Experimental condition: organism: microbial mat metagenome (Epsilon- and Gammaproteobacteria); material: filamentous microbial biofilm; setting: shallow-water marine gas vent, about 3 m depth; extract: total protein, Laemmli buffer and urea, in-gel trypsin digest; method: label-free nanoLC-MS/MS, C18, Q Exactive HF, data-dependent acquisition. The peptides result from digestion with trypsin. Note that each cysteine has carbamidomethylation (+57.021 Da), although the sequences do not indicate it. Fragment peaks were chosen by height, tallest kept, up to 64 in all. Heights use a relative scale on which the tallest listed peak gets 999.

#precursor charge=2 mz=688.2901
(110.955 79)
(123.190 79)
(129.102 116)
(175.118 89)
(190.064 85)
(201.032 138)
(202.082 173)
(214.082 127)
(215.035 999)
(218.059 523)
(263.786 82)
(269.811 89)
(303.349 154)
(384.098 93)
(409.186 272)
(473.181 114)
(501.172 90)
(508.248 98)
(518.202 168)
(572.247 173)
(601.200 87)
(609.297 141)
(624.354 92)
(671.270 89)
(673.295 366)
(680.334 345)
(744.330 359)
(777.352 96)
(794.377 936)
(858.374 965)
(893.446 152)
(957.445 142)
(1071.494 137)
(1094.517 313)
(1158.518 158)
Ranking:
* GCSNVNATYSM[Oxidation]R | 99%
PTMs: oxidation on M11; Theoretical neutral mass: 1374.5656 Da; Backbone bonds with an ion: 9 of 11; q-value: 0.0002; Order not shown by the fragments: G1-C2, S10-M11
Explained peaks: 175.118 y1, 409.186 y3, 572.247 y4, 673.295 y5, 744.330 y6, 858.374 y7, 957.445 y8, 1071.494 y9, 1158.518 y10, 218.059 b2, 518.202 b5, 508.248 y4-CH4SO, 609.297 y5-CH4SO, 680.334 y6-CH4SO, 794.377 y7-CH4SO, 893.446 y8-CH4SO, 1094.517 y10-CH4SO, 501.172 b5-NH3, 190.064 a2, 202.082 int(SN)